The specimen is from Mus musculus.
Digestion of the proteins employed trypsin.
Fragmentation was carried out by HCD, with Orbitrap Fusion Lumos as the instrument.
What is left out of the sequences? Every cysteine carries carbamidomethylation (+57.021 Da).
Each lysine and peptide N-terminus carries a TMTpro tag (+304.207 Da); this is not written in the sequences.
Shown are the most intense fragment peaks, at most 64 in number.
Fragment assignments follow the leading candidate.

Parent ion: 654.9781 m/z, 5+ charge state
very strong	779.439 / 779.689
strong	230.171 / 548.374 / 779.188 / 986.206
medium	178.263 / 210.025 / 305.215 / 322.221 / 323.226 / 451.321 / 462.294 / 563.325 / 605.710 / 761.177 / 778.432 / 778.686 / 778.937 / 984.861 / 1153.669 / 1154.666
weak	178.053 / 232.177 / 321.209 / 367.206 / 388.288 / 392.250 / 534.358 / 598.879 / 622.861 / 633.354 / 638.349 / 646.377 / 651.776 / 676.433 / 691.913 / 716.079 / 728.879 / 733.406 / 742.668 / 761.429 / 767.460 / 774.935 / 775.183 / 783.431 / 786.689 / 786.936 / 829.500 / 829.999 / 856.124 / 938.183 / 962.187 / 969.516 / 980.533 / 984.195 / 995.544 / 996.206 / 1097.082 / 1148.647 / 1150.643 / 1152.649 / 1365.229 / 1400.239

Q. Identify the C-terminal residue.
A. Lysine, i.e. K.

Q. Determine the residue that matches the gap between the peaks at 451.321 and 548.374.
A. Gap: 97.053 | Match: proline (P) | Residue mass: 97.053

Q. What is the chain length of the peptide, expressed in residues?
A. Its length is 16 residues.

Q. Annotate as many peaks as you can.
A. 548.37: y2, 462.29: b3^2, 305.22: tag ion, 451.32: y1, 563.33: b5^2, 605.71: y8^3, 728.88: b8^2, 716.08: y11^3, 534.36: y4^2, 783.43: y13^3, 598.88: y5^2, 691.91: y7^2

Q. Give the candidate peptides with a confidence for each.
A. KADSDSEDKGEESKPK
Chance of being right: 0.99

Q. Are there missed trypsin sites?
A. The missed-cleavage count is 2, with no cut after K1 and K9.

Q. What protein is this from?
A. Chromobox protein homolog 1 (Cbx1, P83917), residues 86 to 101.

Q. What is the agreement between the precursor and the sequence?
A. Theoretical m/z 654.9757; mass error +3.6 ppm.

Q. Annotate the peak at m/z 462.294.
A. Peak m/z 462.294 -> b3^2: the first 3 residues (KAD), charge 2+.